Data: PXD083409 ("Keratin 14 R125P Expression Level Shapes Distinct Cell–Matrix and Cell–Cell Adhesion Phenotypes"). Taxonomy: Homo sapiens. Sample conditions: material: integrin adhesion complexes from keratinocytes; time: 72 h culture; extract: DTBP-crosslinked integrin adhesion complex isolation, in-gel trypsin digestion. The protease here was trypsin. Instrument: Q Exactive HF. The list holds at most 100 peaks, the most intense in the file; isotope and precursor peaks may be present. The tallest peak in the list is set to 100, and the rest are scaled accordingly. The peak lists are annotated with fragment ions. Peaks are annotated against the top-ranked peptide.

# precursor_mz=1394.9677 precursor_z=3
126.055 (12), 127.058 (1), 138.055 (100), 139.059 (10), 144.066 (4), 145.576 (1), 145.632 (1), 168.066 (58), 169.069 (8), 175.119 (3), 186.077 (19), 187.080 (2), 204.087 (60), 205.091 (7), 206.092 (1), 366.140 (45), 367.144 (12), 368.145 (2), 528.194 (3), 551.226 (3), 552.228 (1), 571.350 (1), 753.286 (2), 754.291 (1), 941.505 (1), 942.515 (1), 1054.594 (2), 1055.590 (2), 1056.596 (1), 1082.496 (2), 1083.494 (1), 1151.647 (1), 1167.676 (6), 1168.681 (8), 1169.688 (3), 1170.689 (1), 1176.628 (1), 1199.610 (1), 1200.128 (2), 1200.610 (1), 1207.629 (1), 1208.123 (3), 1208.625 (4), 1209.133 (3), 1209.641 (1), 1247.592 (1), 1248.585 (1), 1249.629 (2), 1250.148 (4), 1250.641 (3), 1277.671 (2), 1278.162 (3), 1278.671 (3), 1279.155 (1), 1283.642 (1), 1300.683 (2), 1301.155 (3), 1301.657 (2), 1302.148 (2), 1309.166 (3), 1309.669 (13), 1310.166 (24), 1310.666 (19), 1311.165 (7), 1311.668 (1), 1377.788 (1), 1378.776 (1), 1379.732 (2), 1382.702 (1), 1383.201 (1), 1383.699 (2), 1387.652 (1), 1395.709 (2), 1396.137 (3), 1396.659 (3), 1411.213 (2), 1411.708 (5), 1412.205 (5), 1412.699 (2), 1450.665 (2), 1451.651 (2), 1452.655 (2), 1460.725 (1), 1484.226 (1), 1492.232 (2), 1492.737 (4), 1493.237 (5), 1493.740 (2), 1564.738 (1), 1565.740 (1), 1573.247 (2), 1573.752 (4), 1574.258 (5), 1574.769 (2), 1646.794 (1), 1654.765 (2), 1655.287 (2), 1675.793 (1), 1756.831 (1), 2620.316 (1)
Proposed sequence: unknown
Precursor neutral mass: 4181.881 Da